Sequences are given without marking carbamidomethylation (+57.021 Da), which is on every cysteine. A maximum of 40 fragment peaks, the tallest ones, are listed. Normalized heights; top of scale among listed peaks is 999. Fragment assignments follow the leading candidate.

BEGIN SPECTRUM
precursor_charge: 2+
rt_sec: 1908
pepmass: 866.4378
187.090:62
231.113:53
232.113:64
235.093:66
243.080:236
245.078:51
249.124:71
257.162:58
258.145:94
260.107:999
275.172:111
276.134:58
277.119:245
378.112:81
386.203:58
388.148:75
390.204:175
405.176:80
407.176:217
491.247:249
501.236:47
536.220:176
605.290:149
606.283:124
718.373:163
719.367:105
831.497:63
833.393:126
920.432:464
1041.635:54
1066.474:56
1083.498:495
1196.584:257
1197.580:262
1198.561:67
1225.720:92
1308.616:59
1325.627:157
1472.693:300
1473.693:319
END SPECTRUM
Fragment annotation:
* 275.172 = y2 +QK
* 831.497 = y8
* 1041.635 = y10 +PI
* 1225.720 = y12 +PS
* 378.112 = b3 +MMD
* 257.162 = y2-H2O
* 258.145 = y2-NH3
* 245.078 = b2-H2O
* 235.093 = a2
Sequence: MMDEPSPIAVTTIAQK (prob. 90%)
Modified residues: none
Elemental formula: C74H126N18O25S2
Precursor mass error: +1.6 ppm
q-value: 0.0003
Observed mass: 1730.861 Da

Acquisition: Conditions of this sample: organism: Plasmodium falciparum; strain: NF54; extract: streptavidin pull-down of biotinylated proteins; method: nanoLC-MS/MS Orbitrap Exploris 480 DDA positive mode. Protein digestion was performed with trypsin. These are HCD spectra.